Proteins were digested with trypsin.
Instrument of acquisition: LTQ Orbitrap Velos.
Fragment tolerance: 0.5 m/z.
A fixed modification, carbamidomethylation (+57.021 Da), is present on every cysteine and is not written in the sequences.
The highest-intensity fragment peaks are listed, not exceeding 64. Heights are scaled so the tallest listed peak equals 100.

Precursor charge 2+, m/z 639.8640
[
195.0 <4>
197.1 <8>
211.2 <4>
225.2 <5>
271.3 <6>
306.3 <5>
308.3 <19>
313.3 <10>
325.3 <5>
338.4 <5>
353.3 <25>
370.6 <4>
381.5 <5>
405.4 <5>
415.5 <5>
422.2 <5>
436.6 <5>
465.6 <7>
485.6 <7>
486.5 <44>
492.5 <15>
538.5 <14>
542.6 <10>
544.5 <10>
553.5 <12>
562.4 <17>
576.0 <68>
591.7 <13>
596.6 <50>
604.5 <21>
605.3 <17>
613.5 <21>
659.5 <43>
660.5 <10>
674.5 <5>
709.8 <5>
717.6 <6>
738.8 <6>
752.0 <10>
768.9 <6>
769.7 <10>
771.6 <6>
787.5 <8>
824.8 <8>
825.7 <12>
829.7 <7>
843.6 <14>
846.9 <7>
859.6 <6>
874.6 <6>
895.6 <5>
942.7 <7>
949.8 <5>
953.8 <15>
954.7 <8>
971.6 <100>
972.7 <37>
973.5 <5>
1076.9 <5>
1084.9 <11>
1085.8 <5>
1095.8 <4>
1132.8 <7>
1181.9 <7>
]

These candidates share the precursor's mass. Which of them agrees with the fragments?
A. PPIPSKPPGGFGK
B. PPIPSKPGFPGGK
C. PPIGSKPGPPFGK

It is A, PPIPSKPPGGFGK. Tally of matched b and y ions: 19 for A, 17 for B and 10 for C.

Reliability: high
Identified fragments: y10+ 971.6, y10++ 486.5, y7+ 659.5, y10+ isotope 972.7, b3+ 308.3, y6+ 562.4, b5+ 492.5, a9+ 843.6, b11++ 538.5, y12++ 591.7, y11+ 1084.9, y7+ isotope 660.5, y8+ 787.5, y12+ 1181.9, b12+ 1132.8, b7+ 717.6, y9+ 874.6, b4+ 405.4, y11+ isotope 1085.8